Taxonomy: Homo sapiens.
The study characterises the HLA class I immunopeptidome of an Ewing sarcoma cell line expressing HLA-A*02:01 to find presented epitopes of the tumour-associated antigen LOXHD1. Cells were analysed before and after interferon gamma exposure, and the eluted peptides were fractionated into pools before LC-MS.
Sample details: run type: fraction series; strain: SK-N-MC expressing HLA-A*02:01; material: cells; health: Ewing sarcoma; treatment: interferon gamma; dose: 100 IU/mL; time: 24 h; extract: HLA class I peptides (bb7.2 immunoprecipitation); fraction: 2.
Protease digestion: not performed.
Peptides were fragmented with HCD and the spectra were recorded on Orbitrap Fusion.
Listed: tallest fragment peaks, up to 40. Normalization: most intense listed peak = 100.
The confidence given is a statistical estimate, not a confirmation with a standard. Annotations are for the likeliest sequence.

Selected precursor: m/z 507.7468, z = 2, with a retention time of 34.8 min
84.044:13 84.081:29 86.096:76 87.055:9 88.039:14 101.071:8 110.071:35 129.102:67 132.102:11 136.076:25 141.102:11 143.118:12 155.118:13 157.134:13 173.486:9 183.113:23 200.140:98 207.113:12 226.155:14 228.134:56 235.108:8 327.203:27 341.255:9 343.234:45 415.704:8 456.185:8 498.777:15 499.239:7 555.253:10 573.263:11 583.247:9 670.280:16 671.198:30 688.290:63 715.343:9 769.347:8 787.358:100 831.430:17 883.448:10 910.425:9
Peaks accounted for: y6 (573.263); y7 (688.290); y8 (787.358); b2 (228.134); b3 (327.203); y6-18 (555.253); y7-18 (670.280); y8-18 (769.347); a1 (87.055); a2 (200.140); L/I immonium (86.096); D immonium (88.039); H immonium (110.071)
Proposed peptide: NLVDSSGHSV, highly likely, 90%
Modified residues: none
Molecular formula: C41H67N13O17
Precursor mass error: +1.2 ppm
Cleavages seen: 3 of 9
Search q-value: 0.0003
Species: Homo sapiens
Stretches of unproven order: N1-L2, S5-V10